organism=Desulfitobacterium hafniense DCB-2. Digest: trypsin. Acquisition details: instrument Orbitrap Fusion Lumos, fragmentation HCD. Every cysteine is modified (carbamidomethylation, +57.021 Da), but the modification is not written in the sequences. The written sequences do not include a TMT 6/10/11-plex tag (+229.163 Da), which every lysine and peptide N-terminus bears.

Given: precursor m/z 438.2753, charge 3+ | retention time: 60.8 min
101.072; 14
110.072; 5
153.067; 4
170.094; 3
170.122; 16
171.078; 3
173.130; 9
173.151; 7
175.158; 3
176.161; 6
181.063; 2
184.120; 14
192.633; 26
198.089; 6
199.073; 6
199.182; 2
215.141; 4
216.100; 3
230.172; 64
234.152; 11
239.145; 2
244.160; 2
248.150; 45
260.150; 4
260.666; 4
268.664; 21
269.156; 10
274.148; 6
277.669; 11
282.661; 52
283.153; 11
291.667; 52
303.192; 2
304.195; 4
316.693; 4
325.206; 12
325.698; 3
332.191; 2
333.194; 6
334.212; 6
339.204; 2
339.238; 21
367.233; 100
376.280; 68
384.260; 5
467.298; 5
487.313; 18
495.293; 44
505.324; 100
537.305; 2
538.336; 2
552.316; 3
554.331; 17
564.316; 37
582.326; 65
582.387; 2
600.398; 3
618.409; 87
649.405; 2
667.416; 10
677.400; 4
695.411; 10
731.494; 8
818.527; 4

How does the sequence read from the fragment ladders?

The precursor ion (m/z 438.2753, charge 3+) has a neutral mass of 1311.804 Da.

The y-ion series, read from the C-terminus, with a start of 19.018 (water plus a proton):
y1 376.280: +357.262 = K(+229.16)
y2 505.324: +129.044 = E
y3 618.409: +113.085 = L/I
y4 731.494: +113.085 = L/I
y5 818.527: +87.033 = S
From the final y ion to the whole peptide (MH+): 494.28 = a gap (could be H + Q, after taking off the terminal +229.16, in either order)

b ions: N-terminus first, starting mass one proton (1.007):
b1 367.233: +366.226 = H with the terminal +229.16
b2 495.293: +128.060 = Q
b3 582.326: +87.033 = S
b4 695.411: +113.085 = L/I
From the last b ion to the whole peptide (MH+ - H2O): 599.39 = residues left unassigned

The match is the peptide HQSILEK. Its calculated mass is 1311.792 Da. Telling L from I takes more than these masses.

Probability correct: 99%
Explained peaks:
m/z 101.072: immonium Q
m/z 110.072: immonium H
m/z 184.120: b1^2+
m/z 198.089: internal-QS-H2O
m/z 216.100: internal-QS
m/z 230.172: whole tag
m/z 239.145: b2-H2O^2+
m/z 244.160: y2-H2O^2+
m/z 248.150: b2^2+
m/z 282.661: b3-H2O^2+
m/z 283.153: b3-NH3^2+
m/z 291.667: b3^2+
m/z 339.204: b4-H2O^2+
m/z 339.238: a1
m/z 367.233: b1
m/z 376.280: y1
m/z 467.298: a2
m/z 487.313: y2-H2O
m/z 495.293: b2
m/z 505.324: y2
m/z 554.331: a3
m/z 564.316: b3-H2O
m/z 582.326: b3
m/z 600.398: y3-H2O
m/z 618.409: y3
m/z 667.416: a4
m/z 677.400: b4-H2O
m/z 695.411: b4
m/z 731.494: y4
m/z 818.527: y5